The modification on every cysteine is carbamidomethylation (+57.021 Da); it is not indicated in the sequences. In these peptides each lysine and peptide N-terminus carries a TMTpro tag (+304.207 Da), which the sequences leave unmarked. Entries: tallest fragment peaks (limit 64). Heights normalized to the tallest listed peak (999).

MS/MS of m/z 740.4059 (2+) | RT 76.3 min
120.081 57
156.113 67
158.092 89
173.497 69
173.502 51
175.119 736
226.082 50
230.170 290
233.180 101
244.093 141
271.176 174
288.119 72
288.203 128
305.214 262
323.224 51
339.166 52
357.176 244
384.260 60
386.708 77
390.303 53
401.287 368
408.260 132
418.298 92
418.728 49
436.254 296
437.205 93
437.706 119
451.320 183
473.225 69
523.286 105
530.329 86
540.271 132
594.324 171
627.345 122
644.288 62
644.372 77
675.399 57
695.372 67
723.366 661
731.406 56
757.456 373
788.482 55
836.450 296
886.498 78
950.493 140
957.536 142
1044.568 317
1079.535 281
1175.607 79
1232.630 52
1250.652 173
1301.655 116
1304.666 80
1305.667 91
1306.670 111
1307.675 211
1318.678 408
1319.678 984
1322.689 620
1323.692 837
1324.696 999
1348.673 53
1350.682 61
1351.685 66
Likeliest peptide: MSAEINEIIR
Assignment confidence: 90%
Runners-up: -
Calculated mass: 1478.8088 Da; Error: -7.8 ppm; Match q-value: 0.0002; Source protein: Vinculin (Vcl, P85972); Residues whose order the peaks leave open: none
Peak assignments: y1+ at 175.12, y2+ at 288.20, y3+ at 401.29, y4+ at 530.33, y5+ at 644.37, y6+ at 757.46, y7+ at 886.50, y8+ at 957.54, y9+ at 1044.57, b1+ at 436.25, b2+ at 523.29, b3+ at 594.32, b4+ at 723.37, b5+ at 836.45, b6+ at 950.49, b7+ at 1079.54, y1-NH3+ at 158.09, y2-NH3+ at 271.18, y3-NH3+ at 384.26, y5-NH3+ at 627.35, a1+ at 408.26, a4+ at 695.37, p-H2O++ at 731.41, int(SAE) at 288.12, int(EIN-H2O) at 339.17, int(EIN) at 357.18, whole tag at 305.21

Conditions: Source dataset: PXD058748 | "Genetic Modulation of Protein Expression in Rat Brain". The analysed material came from Rattus norvegicus. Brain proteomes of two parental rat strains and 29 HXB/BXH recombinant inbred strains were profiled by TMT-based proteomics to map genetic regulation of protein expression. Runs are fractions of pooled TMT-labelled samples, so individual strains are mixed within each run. Experimental condition: material: whole brain. Peptides were generated by digestion with trypsin. Fragment spectra were generated by HCD and measured on Orbitrap Fusion.